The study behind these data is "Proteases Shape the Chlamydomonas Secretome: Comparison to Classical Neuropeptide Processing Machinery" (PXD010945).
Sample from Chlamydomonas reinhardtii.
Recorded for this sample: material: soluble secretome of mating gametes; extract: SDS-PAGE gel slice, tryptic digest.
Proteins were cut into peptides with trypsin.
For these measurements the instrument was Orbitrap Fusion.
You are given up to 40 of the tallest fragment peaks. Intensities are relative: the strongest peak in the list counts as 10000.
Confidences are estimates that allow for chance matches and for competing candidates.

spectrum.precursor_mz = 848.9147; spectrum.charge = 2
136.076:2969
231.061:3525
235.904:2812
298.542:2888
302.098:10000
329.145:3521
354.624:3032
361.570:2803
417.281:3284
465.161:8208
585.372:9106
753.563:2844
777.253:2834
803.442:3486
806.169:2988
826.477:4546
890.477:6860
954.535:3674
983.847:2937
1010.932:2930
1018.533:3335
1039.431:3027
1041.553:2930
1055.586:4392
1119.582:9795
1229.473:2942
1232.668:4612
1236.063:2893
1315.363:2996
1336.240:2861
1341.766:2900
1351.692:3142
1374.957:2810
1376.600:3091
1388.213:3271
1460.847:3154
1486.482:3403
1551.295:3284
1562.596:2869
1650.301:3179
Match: DDAYLTQSAM[+15.9949]PTVLR, high, 99%
PTMs: oxidation on M10 | Chemical formula: C72H117N19O26S | Calculated monoisotopic mass: 1695.8138 Da | Share of listed intensity explained: 48% | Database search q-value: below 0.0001 | From protein: Guanosine nucleotide diphosphate dissociation inhibitor (CHLRE_09g388467v5, A8J146) | Location: 193-207 | Residues the ladder does not order: A9-M10, P11-R15
Annotated peaks:
136.076 → imm. Y
231.061 → b2
302.098 → b3
465.161 → b4
585.372 → y5
803.442 → y7
826.477 → y8-64
890.477 → y8
954.535 → y9-64
1018.533 → y9
1055.586 → y10-64
1119.582 → y10
1232.668 → y11